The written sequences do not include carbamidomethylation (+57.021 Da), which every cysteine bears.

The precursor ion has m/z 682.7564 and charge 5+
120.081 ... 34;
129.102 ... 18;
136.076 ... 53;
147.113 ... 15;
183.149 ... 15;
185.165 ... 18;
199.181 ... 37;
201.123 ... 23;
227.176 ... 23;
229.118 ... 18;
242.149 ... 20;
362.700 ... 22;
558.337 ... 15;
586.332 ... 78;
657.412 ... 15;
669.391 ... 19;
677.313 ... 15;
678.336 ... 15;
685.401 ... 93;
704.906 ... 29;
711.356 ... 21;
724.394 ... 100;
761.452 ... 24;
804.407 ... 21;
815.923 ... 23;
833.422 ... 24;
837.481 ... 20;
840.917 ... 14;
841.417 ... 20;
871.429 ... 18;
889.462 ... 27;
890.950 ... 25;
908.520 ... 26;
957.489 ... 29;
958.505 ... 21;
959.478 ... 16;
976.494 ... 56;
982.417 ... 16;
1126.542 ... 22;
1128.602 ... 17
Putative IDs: {"GRTTGIVLDSGDGVTHNVPIYEGYALPHAIMR": "probable"}
Modifications: none
Monoisotopic mass: 3408.7249 Da
Precursor error: +6.1 ppm
Matched intensity: 49%
Backbone bonds with an ion: 9 of 31
Precursor neutral mass: 3408.746 Da
Order taken from the database: G1-I6, D9-N17, P19-E22, G23-Y24, P27-R32
Peak annotations: 724.394 is y6 | 685.401 is b7 | 586.332 is b6 | 136.076 is imm Y | 908.520 is y8 | 815.923 is y14(2+) | 201.123 is internal VT | 362.700 is y6(2+) | 837.481 is y7 | 841.417 is b17(2+) 13C | 229.118 is internal LD | 871.429 is y24(3+) | 1128.602 is y10 | 558.337 is a6 | 840.917 is b17(2+)

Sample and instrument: Organism(s): Homo sapiens. Sample conditions: material: FFPE prostate tissue; extract: whole cell protein extract; method: super-SILAC spike-in, SAX fractionation, Q Exactive. The fragments were produced by HCD.